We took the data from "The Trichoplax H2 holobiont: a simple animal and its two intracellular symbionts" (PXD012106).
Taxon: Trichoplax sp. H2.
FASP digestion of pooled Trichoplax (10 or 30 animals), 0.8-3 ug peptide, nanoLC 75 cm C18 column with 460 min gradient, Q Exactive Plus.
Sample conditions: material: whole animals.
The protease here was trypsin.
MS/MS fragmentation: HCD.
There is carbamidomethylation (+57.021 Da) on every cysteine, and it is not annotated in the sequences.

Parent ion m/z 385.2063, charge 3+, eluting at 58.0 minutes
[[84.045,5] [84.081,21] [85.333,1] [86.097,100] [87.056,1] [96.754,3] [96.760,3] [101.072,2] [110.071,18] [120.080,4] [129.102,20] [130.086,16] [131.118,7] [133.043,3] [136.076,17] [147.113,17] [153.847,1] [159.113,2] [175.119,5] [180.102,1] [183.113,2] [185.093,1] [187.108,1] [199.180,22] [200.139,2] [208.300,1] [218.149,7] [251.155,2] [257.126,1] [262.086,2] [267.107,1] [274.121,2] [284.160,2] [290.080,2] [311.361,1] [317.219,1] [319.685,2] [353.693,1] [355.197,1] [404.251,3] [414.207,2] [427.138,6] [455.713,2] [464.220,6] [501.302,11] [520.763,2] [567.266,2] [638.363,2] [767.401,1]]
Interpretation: LLCEHPSVAK
Confidence: 0.99
Formula: C50H84N14O15S; Precursor mass error: +0.8 ppm; Matched intensity: 84%; Bond coverage: 9 of 9; Neutral mass: 1152.597 Da
Interpreted peaks:
84.045,imm. E-H2O
84.081,imm. K-NH3
86.097,imm. L/I
110.071,imm. H
129.102,y1-H2O
130.086,y1-NH3
133.043,imm. C(cam)
147.113,y1
159.113,y3²⁺
185.093,internal-PS
187.108,internal-SV
199.180,a2
200.139,y2-H2O
218.149,y2
251.155,y5²⁺
262.086,internal-CE-CO
267.107,internal-EH
274.121,internal-LC
284.160,internal-PSV
290.080,internal-CE
317.219,y3
319.685,y6²⁺
355.197,internal-PSVA
404.251,y4
427.138,internal-CEH
455.713,y8-NH3²⁺
464.220,y8²⁺
501.302,y5
520.763,y9²⁺
638.363,y6
767.401,y7